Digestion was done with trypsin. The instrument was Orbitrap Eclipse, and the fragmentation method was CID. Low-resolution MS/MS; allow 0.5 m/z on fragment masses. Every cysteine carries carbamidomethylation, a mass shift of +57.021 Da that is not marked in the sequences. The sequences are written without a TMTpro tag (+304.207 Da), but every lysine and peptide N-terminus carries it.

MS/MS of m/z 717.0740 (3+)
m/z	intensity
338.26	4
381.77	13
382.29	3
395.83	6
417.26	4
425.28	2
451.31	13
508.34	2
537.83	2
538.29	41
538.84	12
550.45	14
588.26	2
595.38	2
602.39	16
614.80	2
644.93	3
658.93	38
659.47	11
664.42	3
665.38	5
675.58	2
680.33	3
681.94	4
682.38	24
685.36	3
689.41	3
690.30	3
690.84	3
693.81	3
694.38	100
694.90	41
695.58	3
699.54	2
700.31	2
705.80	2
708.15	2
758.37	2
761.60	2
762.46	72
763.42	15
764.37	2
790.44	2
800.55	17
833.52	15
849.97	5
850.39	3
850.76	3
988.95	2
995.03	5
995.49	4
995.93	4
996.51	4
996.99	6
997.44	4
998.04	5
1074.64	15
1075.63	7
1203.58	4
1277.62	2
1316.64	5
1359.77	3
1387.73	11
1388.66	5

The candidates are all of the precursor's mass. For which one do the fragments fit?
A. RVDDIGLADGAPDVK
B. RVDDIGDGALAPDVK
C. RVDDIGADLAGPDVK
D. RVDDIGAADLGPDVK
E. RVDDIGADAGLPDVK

It is B, RVDDIGDGALAPDVK.

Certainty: near certain, 99%
Explained peaks: b11++ at 694.38, y4 at 762.46, b10++ at 658.93, b13++ at 800.55, b9++ at 602.39, y5 at 833.52, y4 isotope at 763.42, y8 at 1074.64, y2 at 550.45, y1 at 451.31, y4++ at 381.77, b11 at 1387.73, b4++ at 395.83, y3 at 665.38, b14++ at 849.97, b11 isotope at 1388.66, b10 at 1316.64, b3++ at 338.26, b9 at 1203.58, y5++ at 417.26, b11-H2O++ at 685.36, y11++ at 680.33, y11 at 1359.77, b4 at 790.44, y8++ at 537.83